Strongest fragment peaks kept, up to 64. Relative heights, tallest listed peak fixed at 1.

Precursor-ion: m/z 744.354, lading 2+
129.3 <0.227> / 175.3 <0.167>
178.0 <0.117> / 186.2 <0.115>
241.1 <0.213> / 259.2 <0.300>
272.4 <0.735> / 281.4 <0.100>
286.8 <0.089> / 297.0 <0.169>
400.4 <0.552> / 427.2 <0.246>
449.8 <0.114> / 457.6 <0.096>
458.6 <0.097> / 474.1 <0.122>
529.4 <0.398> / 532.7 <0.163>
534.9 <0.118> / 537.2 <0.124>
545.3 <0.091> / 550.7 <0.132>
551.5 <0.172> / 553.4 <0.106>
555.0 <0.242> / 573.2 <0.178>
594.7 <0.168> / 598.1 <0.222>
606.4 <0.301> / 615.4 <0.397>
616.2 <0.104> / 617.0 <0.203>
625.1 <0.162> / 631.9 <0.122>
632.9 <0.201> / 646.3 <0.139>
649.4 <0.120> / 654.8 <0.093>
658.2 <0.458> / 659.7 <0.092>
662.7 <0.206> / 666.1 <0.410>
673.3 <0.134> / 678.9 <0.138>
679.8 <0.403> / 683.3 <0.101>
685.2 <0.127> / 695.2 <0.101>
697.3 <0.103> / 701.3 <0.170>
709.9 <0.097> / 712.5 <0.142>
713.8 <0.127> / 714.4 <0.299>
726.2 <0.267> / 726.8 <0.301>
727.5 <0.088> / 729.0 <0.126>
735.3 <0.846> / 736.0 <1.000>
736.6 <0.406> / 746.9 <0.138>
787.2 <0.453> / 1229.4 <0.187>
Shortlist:
1. EEEGQKEEEKPR (almost certain, 99%)
PTMs: none
Formula: C60H98N18O26
Bond coverage: 9 of 11
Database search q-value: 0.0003
From protein: PC4 and SFRS1-interacting protein (Psip1, Q99JF8)
Position in protein: 233-244
Order taken from the database: E3-Q5
Annotated peaks:
129.3 <0.227> <n/a> / 175.3 <0.167> <y(1)>
178.0 <0.117> <n/a> / 186.2 <0.115> <n/a>
241.1 <0.213> <b(2)-H2O> / 259.2 <0.300> <b(2)>
272.4 <0.735> <y(2)> / 281.4 <0.100> <n/a>
286.8 <0.089> <n/a> / 297.0 <0.169> <n/a>
400.4 <0.552> <y(3)> / 427.2 <0.246> <b(4)-H2O>
449.8 <0.114> <n/a> / 457.6 <0.096> <n/a>
458.6 <0.097> <n/a> / 474.1 <0.122> <n/a>
529.4 <0.398> <y(4)> / 532.7 <0.163> <n/a>
534.9 <0.118> <n/a> / 537.2 <0.124> <n/a>
545.3 <0.091> <a(5)> / 550.7 <0.132> <n/a>
551.5 <0.172> <n/a> / 553.4 <0.106> <n/a>
555.0 <0.242> <n/a> / 573.2 <0.178> <b(5)>
594.7 <0.168> <n/a> / 598.1 <0.222> <n/a>
606.4 <0.301> <n/a> / 615.4 <0.397> <y(10)++>
616.2 <0.104> <n/a> / 617.0 <0.203> <n/a>
625.1 <0.162> <n/a> / 631.9 <0.122> <n/a>
632.9 <0.201> <n/a> / 646.3 <0.139> <n/a>
649.4 <0.120> <n/a> / 654.8 <0.093> <n/a>
658.2 <0.458> <y(5)> / 659.7 <0.092> <n/a>
662.7 <0.206> <n/a> / 666.1 <0.410> <n/a>
673.3 <0.134> <n/a> / 678.9 <0.138> <n/a>
679.8 <0.403> <y(11)++> / 683.3 <0.101> <b(6)-H2O>
685.2 <0.127> <n/a> / 695.2 <0.101> <n/a>
697.3 <0.103> <n/a> / 701.3 <0.170> <b(6)>
709.9 <0.097> <n/a> / 712.5 <0.142> <n/a>
713.8 <0.127> <n/a> / 714.4 <0.299> <n/a>
726.2 <0.267> <n/a> / 726.8 <0.301> <n/a>
727.5 <0.088> <n/a> / 729.0 <0.126> <n/a>
735.3 <0.846> <p-H2O++> / 736.0 <1.000> <n/a>
736.6 <0.406> <n/a> / 746.9 <0.138> <n/a>
787.2 <0.453> <y(6)> / 1229.4 <0.187> <n/a>

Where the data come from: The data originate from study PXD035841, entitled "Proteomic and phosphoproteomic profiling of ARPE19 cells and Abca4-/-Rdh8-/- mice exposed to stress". The study's record names Homo sapiens and Mus musculus. Experimental condition: genotype: Abca4-/-Rdh8-/- double knockout; material: retina. For digestion, trypsin was used. The spectra come from Orbitrap Fusion Lumos, and fragmentation was by HCD. Fragment tolerance: 0.5 m/z.